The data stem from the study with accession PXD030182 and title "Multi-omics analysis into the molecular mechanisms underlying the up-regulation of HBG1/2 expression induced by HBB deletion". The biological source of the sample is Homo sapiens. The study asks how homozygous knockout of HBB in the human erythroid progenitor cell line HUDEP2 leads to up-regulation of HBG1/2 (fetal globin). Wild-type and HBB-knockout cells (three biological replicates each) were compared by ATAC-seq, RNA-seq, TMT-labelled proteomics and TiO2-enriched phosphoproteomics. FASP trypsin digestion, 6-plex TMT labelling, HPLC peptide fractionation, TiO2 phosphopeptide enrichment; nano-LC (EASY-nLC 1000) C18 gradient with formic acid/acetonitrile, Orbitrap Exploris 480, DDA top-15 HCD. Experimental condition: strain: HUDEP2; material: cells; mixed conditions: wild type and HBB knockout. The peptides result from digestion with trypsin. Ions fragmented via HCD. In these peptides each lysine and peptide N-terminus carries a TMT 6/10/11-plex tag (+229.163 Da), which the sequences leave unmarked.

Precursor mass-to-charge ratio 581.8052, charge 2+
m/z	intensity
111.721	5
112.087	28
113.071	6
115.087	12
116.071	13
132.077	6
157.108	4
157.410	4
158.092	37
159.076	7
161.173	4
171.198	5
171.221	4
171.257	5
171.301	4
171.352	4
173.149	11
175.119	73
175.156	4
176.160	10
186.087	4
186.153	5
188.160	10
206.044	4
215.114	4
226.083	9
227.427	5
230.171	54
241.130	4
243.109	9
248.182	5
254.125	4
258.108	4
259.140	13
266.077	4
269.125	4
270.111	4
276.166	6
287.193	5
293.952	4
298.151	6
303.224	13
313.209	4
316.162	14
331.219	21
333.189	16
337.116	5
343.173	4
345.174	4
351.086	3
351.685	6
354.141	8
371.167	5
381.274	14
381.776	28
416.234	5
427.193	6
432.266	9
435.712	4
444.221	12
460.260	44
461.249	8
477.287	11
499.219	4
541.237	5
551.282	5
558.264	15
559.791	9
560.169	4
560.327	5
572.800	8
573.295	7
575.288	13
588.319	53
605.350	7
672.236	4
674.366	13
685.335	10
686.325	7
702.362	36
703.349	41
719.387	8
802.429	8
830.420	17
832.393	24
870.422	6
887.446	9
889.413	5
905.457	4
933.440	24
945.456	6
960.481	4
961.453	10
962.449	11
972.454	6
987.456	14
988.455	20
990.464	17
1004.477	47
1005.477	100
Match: TEQNQGTR (99%)
PTMs: only the fixed ones
Elemental formula: C43[13C]4H80N15[15N]O18
Calculated monoisotopic mass: 1161.5941 Da
Error: +1.5 ppm
Intensity explained: 53%
Protein's organism: Homo sapiens
Order not fixed by the main ion series: none
Assignments: 175.119 is y1, 230.171 is intact tag, 588.319 is b3, 460.260 is b2, 703.349 is y6, 158.092 is y1-NH3, 702.362 is b4, 112.087 is imm(R-NH3), 832.393 is y7, 331.219 is b1, 830.420 is b5, 333.189 is y3, 558.264 is y5-NH3, 316.162 is y3-NH3, 674.366 is a4, 575.288 is y5, 259.140 is y2-NH3, 303.224 is a1, 444.221 is y4-NH3, 685.335 is b4-NH3, 432.266 is a2, 243.109 is int QN, 887.446 is b6, 461.249 is y4, 572.800 is prec-H2O^2+, 802.429 is a5, 686.325 is y6-NH3, 159.076 is int GT, 573.295 is prec-NH3^2+, 870.422 is b6-NH3, 276.166 is y2, 371.167 is int QNQ, 560.327 is a3, 215.114 is int QN-CO, 343.173 is y6-H2O^2+, 186.087 is int QG, 157.108 is y1-H2O, 258.108 is int EQ